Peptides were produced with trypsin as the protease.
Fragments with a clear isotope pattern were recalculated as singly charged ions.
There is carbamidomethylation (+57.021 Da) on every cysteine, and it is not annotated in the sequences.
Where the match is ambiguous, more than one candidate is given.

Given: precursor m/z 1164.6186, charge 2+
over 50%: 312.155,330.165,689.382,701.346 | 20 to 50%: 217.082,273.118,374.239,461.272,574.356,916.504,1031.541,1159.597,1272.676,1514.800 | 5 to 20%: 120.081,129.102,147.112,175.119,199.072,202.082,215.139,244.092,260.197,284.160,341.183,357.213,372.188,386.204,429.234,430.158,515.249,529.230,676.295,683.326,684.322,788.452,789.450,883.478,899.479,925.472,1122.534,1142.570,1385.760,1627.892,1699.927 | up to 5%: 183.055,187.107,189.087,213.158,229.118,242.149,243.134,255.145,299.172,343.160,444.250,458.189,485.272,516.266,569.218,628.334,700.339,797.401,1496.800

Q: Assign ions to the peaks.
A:
- 147.112: y(1) +K
- 260.197: y(2) +L
- 374.239: y(3) +N
- 461.272: y(4) +S
- 574.356: y(5) +L
- 689.382: y(6) +D
- 788.452: y(7) +V
- 916.504: y(8) +Q
- 1031.541: y(9) +D
- 1159.597: y(10) +Q
- 1272.676: y(11) +L
- 1385.760: y(12) +L
- 1514.800: y(13) +E
- 1627.892: y(14) +I
- 217.082: b(2) +DT
- 330.165: b(3) +I
- 429.234: b(4) +V
- 516.266: b(5) +S
- 701.346: b(7) +NA
- 129.102: y(1)-H2O
- 357.213: y(3)-NH3
- 444.250: y(4)-NH3
- 899.479: y(8)-NH3
- 1142.570: y(10)-NH3
- 628.334: y(11)-NH3²⁺
- 1496.800: y(13)-H2O
- 199.072: b(2)-H2O
- 312.155: b(3)-H2O
- 684.322: b(7)-NH3
- 797.401: b(8)-NH3
- 189.087: a(2)
- 187.107: int. VS
- 202.082: int. SN
- 213.158: int. IV
- 215.139: int. TI
- 229.118: int. DL
- 242.149: int. LQ
- 243.134: int. IE
- 244.092: int. QD
- 273.118: int. SNA
- 299.172: int. NAI
- 343.160: int. DQV
- 372.188: int. VSNA
- 386.204: int. SNAI
- 458.189: int. DQVD

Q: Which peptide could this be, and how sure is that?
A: DTIVSNAIELLQDQVDLSNLK (near certain, 99%)

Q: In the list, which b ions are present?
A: b2, b3, b4, b5 and b7.

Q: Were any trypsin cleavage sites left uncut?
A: Zero missed sites.

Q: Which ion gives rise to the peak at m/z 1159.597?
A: Peak m/z 1159.597 -> y(10): the last 10 residues (QDQVDLSNLK), charge 1+.

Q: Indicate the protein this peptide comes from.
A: Uncharacterized protein LOC118274397 (LOC118274397, A0A9R0EP01, Spodoptera frugiperda), residues 208 to 228; it is shared, with other genes numbering 1.